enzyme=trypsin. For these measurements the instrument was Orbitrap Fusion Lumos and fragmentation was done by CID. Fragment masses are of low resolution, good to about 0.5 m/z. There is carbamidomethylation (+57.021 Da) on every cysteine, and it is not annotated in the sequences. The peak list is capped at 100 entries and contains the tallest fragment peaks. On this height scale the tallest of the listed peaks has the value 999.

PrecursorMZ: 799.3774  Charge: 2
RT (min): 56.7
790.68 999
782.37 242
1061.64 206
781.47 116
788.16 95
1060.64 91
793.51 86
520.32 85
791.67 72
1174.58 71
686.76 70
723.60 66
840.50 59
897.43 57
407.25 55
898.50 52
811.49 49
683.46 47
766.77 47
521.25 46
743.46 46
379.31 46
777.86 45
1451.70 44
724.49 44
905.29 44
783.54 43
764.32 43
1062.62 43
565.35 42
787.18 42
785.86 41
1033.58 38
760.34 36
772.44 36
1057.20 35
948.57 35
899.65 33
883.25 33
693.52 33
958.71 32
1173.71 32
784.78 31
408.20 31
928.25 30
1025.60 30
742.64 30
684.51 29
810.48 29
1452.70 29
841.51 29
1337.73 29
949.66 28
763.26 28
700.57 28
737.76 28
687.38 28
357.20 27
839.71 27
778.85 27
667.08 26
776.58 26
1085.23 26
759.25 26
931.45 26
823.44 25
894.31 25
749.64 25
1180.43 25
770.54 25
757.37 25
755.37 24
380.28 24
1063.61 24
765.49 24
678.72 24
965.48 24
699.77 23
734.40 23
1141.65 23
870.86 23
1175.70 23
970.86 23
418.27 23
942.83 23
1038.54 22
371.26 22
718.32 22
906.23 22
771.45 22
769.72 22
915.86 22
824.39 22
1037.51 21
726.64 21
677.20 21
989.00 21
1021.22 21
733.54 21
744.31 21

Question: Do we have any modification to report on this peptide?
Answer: Yes, modified as follows: acetylation on the N-terminus.

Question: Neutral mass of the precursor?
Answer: Multiplying (m/z − 1.00728) by 2 gives a neutral mass of 1596.740 Da.

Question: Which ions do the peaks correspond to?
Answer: 418.27 y4+ | 565.35 y5+ | 693.52 y6+ | 840.50 y7+ | 1025.60 y9+ | 371.26 b4+ | 905.29 b9+ | 1180.43 b11+ | 1451.70 b14+ | 823.44 y7-NH3+ | 790.68 precursor-H2O++ | 841.51 y7+ iso1 | 906.23 b9+ iso1 | 1452.70 b14+ iso1

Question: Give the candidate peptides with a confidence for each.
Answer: {"[+42.0106]-AGAESDGQFQFTGIK": "98%"}

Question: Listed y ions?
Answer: y4, y5, y6, y7 and y9.